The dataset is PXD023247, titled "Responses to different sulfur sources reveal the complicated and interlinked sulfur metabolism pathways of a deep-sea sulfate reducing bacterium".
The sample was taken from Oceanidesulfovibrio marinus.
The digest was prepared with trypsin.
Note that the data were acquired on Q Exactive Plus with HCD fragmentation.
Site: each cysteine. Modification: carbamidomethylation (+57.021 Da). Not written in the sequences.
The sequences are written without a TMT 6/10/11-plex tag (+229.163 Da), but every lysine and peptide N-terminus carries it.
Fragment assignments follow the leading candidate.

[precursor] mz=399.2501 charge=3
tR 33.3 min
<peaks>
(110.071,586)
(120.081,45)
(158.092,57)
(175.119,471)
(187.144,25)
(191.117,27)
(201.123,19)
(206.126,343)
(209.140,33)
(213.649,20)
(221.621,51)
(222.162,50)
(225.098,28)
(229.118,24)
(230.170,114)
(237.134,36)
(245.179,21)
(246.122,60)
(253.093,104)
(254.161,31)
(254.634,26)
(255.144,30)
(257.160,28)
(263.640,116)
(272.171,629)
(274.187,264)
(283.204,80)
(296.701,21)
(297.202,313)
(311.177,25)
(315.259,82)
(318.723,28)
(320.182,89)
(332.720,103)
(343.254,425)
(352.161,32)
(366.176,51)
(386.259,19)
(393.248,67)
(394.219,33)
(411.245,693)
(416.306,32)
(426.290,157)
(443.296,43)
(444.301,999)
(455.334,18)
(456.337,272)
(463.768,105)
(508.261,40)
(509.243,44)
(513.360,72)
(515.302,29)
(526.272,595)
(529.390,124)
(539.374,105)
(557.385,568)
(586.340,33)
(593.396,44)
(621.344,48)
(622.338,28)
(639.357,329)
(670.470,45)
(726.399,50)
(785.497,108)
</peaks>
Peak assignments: y1 (175.119); y2 (274.187); y3 (411.245); y3²⁺ (206.126); y4 (526.272); y4²⁺ (263.640); y5 (639.357); y5²⁺ (320.182); b1 (343.254); b2 (444.301); b3 (557.385); b4 (670.470); b5 (785.497); y1-NH3 (158.092); y2-NH3 (257.160); y3-NH3 (394.219); y4-H2O (508.261); y4-NH3 (509.243); y4-H2O²⁺ (254.634); y5-H2O (621.344); y5-H2O²⁺ (311.177); b2-H2O (426.290); b3-H2O (539.374); a1 (315.259); a2 (416.306); a3 (529.390); prec-H2O³⁺ (393.248); LD-CO internal (201.123); HV-CO internal (209.140); DH-CO internal (225.098); LD internal (229.118); HV internal (237.134); DH internal (253.093); DHV internal (352.161); LDH internal (366.176); imm(H) (110.071); whole tag (230.170)
Interpretation: ITILDHVR
Probability correct: 99%
Modified residues: only the fixed ones
Elemental formula: C51[13C]4H95N14[15N]O14
Monoisotopic mass: 1194.7287 Da
Matched intensity: 76%
Cleavages seen: 7 of 7
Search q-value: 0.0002
Stretches of unproven order: none